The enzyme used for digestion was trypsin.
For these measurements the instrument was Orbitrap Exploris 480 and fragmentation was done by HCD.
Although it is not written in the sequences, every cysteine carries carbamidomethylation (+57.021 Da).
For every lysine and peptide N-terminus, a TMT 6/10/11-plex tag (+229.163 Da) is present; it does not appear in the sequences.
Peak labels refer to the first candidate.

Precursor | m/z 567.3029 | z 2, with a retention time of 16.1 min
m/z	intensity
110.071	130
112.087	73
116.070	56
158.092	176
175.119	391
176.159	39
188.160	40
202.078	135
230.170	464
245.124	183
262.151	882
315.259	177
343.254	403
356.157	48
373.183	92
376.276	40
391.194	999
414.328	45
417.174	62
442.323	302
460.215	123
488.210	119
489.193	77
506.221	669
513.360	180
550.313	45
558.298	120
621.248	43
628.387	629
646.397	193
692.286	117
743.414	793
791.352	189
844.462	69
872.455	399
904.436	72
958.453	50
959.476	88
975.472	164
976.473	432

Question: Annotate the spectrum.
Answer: 391.194 (y3) | 262.151 (y2) | 743.414 (b5) | 506.221 (y4) | 628.387 (b4) | 230.170 (whole tag) | 343.254 (b1) | 872.455 (b6) | 175.119 (y1) | 442.323 (b2) | 791.352 (y7) | 245.124 (y2-NH3) | 513.360 (b3) | 315.259 (a1) | 158.092 (y1-NH3) | 558.298 (prec-H2O 2+) | 488.210 (y4-H2O) | 692.286 (y6) | 373.183 (y3-H2O) | 489.193 (y4-NH3) | 112.087 (imm. R-NH3) | 844.462 (a6) | 414.328 (a2) | 621.248 (y5)

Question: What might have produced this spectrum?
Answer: LVADN[Deamidated]ESR
Assignment confidence: 99%